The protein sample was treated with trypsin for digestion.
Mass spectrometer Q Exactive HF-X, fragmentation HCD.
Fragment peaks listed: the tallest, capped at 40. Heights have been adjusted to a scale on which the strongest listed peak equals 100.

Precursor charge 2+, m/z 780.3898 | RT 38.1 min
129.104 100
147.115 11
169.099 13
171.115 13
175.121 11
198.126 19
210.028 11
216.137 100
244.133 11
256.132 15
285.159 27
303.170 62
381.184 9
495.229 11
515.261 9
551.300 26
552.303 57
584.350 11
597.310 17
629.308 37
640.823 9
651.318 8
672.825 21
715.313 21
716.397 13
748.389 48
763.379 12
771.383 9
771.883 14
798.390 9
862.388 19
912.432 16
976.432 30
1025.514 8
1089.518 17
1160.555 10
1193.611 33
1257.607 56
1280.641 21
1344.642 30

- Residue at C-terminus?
  K, lysine.

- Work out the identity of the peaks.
  147.115 y(1) +K | 381.184 y(3) +SM[Oxidation] | 495.229 y(4) +N | 715.313 y(6) +GY | 862.388 y(7) +F | 976.432 y(8) +N | 1089.518 y(9) +L | 1160.555 y(10) +A | 1257.607 y(11) +P | 629.308 y(11)++ | 1344.642 y(12) +S | 672.825 y(12)++ | 216.137 b(2) +SK | 303.170 b(3) +S | 584.350 b(6) +PAL | 129.104 y(1)-H2O | 651.318 y(6)-CH4SO | 798.390 y(7)-CH4SO | 912.432 y(8)-CH4SO | 1025.514 y(9)-CH4SO | 1193.611 y(11)-CH4SO | 597.310 y(11)-CH4SO++ | 1280.641 y(12)-CH4SO | 640.823 y(12)-CH4SO++ | 198.126 b(2)-H2O | 285.159 b(3)-H2O | 748.389 parent-CH4SO++ | 771.383 parent-H2O++ | 771.883 parent-NH3++ | 169.099 int. PA | 256.132 int. SPA

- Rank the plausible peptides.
  #1 SKSPALNFGYNSM[Oxidation]K: very high